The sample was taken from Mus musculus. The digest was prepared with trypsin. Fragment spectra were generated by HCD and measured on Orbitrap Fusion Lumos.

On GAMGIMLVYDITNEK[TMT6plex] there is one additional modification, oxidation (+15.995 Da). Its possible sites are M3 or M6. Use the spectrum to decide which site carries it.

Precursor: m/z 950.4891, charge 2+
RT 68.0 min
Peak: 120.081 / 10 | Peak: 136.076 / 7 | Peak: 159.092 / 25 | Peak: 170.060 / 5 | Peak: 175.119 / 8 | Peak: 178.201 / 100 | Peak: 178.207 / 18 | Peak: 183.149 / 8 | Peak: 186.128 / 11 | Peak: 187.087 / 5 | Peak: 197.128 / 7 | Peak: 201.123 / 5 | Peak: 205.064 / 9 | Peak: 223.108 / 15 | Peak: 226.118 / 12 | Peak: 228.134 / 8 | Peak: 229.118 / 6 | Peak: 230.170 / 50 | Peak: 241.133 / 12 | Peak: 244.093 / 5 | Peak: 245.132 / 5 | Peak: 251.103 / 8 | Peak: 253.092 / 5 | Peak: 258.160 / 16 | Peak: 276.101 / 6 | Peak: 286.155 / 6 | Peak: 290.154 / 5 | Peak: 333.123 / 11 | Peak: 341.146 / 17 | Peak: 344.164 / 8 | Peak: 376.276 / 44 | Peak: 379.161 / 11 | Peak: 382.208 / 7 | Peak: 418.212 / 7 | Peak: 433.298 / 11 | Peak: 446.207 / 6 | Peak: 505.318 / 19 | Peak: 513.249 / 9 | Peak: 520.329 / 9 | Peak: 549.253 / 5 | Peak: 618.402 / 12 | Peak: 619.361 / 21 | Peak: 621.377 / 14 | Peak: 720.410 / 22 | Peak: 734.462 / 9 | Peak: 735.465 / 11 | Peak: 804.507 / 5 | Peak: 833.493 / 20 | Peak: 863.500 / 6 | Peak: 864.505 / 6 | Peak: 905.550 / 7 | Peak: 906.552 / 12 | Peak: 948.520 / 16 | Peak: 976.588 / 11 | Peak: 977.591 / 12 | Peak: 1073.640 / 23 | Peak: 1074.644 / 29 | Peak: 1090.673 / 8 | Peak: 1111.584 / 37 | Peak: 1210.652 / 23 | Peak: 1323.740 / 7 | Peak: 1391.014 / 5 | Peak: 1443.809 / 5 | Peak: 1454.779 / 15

The modification is on M3: GAM[Oxidation]GIMLVYDITNEK[TMT6plex]. Checked against b_4 at 333.123, b_5 at 446.207 and y_10 at 1454.779: M3 fits, no fit for M6.

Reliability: high
Annotated peaks: {"y_1": 376.276, "y_2": 505.318, "y_3": 619.361, "y_4": 720.410, "y_5": 833.493, "y_6": 948.520, "y_7": 1111.584, "y_8": 1210.652, "y_9": 1323.740, "y_10": 1454.779, "b_3": 276.101, "b_4": 333.123, "b_5": 446.207, "b_5-CH4SO": 382.208, "b_6-CH4SO": 513.249, "a_5": 418.212, "immonium Y": 136.076, "tag ion": 230.170}